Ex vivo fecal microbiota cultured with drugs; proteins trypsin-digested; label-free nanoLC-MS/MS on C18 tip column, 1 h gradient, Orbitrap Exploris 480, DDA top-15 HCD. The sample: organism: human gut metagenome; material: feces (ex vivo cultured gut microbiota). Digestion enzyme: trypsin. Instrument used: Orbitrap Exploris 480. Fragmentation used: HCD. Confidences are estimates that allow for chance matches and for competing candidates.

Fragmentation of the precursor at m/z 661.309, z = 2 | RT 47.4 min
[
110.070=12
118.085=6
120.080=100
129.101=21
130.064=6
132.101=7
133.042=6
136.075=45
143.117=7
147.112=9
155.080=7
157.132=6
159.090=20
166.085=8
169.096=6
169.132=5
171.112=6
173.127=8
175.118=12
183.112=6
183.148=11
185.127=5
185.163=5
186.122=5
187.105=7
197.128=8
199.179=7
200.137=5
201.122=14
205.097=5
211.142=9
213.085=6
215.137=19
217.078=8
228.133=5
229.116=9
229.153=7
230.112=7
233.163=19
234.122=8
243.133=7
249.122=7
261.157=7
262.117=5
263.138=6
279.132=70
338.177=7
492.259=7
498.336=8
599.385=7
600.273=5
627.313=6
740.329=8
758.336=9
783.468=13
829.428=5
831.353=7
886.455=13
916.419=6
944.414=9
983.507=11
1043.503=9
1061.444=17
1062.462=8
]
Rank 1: SIHFDSAWVPY
Confidence: 90%
Also possible: none close
Calculated monoisotopic mass: 1320.6139 Da | Intensity explained: 47% | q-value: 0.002
Assignments: 110.070 immonium H, 120.080 immonium F, 136.075 immonium Y, 159.090 immonium W, 169.132 VP-CO internal, 173.127 a2, 183.112 b2-H2O, 197.128 VP internal, 201.122 b2, 279.132 y2, 338.177 b3, 600.273 b5, 740.329 b7-H2O, 758.336 b7, 916.419 a8, 944.414 b8, 1043.503 b9